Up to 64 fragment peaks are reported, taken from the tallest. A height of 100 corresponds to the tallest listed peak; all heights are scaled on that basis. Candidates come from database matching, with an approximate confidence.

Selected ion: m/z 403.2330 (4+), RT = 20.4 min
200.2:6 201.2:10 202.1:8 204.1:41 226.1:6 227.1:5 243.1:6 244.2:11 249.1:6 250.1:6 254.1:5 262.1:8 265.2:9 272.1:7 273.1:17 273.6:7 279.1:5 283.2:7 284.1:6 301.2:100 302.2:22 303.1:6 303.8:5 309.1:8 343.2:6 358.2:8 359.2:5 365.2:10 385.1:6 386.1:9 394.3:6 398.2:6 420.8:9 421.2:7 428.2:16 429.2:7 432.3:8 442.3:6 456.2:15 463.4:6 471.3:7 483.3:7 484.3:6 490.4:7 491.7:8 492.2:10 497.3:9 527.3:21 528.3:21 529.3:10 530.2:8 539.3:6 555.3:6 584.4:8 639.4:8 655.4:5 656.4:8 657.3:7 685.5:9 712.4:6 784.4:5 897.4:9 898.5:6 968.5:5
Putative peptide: ALKDVKGQIGAPMPGK (99%)
Calculated mass: 1608.9021 Da
Error: +0.5 ppm
Matched intensity: 38%
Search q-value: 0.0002
From protein: Pyruvate carboxylase, mitochondrial (PC, P11498)
Taxon: Homo sapiens
Measured neutral mass: 1608.903 Da
Order taken from the database: A1-D4, K6-G7, I9-A11, G15-K16
Peak annotations: [(204.1, "y2"), (265.2, "y5++"), (283.2, "y3-H2O"), (301.2, "y3"), (386.1, "y8++"), (420.8, "b8++"), (428.2, "b4"), (432.3, "y4"), (497.3, "b10-NH3++ or b10-H2O++"), (527.3, "b5"), (639.4, "y7-H2O"), (712.4, "b7")]

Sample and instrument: The sample was obtained from Homo sapiens. Sample details: strain: HEK293A; material: cells; genotype: co-transfected NTD-RRP1B and CTD-PP1g split TurboID; treatment: biotin labeling; time: 4 h biotin labeling; extract: streptavidin affinity purification, on-bead digestion. The proteins had been digested by trypsin. Peptides were fragmented with HCD and the spectra were recorded on LTQ Orbitrap. Fragments were measured at unit resolution, so match them within 0.5 m/z.